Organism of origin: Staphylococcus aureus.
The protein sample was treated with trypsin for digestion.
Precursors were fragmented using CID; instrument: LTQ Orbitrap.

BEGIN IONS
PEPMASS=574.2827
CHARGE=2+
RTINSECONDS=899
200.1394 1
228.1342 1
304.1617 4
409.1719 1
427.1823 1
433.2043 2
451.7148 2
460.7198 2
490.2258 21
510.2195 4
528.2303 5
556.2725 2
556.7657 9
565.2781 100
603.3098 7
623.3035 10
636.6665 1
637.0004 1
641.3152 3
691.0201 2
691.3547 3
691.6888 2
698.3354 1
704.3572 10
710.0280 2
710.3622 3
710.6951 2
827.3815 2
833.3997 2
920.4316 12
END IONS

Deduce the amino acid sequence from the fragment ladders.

Precursor at m/z 574.2827 and 2+, hence neutral mass 1146.551 Da.

y ions, from the C-terminus, starting at water plus a proton (19.018):
y2 304.1617: +285.1439 = a gap that may be E + R, or V + W (this step gives no order)
y3 433.2043: +129.0426 = E
y4 490.2258: +57.0215 = G
y5 603.3098: +113.0840 = L/I
y6 704.3572: +101.0474 = T
y7 833.3997: +129.0425 = E
y8 920.4316: +87.0319 = S
Going from the last y ion to the whole peptide (MH+): 227.13 = a gap that may be A + R, or L/I + N, or Q + V (this step gives no order)

From these steps alone: [227.13 Da]SETLGE[285.1439 Da]. Read L as L or I.

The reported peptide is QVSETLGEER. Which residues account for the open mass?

QV weighs 227.127, for the gap of 227.13.
ER weighs 285.144, for the gap of 285.1439.
Whole peptide: calculated 1146.552 Da, measured 1146.551.

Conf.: 0.99
Annotation:
m/z 565.28: precursor-H2O++
m/z 490.23: y4+
m/z 920.43: y8+
m/z 704.36: y6+
m/z 603.31: y5+
m/z 528.23: b5-NH3+
m/z 304.16: y2+
m/z 641.32: b6-NH3+
m/z 460.72: y8++
m/z 433.20: y3+
m/z 451.71: y8-H2O++
m/z 833.40: y7+
m/z 827.38: b8-NH3+
m/z 698.34: b7-NH3+
m/z 228.13: b2+
m/z 427.18: b4-NH3+
m/z 200.14: a2+